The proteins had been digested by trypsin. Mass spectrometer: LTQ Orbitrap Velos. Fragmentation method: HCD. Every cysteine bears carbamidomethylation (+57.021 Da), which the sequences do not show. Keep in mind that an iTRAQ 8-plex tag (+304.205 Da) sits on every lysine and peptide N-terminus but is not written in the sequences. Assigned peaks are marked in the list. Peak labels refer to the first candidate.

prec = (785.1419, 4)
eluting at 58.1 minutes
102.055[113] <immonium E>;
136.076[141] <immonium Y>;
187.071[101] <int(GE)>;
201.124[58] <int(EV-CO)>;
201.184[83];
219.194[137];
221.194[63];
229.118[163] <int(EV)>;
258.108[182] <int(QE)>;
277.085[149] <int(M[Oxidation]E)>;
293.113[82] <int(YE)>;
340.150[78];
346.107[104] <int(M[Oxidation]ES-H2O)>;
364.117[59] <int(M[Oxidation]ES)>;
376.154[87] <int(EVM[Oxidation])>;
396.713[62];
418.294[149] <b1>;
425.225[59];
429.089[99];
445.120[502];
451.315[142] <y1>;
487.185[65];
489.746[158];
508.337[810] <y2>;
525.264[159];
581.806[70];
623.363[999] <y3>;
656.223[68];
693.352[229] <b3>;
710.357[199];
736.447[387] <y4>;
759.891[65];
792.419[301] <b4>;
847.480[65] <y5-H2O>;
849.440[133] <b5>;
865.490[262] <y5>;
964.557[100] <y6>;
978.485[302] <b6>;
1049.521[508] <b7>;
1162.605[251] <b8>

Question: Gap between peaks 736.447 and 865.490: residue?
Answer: The spacing comes out at 129.043. That corresponds to glutamate (E), residue mass 129.043.

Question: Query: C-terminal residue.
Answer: Lysine, i.e. K.

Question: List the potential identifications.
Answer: LCDVGEAIQEVM[Oxidation]ESYEVEIDGK (confidence 99%)

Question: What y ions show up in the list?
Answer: y1, y2, y3, y4, y5 and y6.

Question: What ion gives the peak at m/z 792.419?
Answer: m/z 792.419 represents b4, namely the first 4 residues (LCDV), charge 1+.

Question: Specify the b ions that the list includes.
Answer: b1, b3, b4, b5, b6, b7 and b8.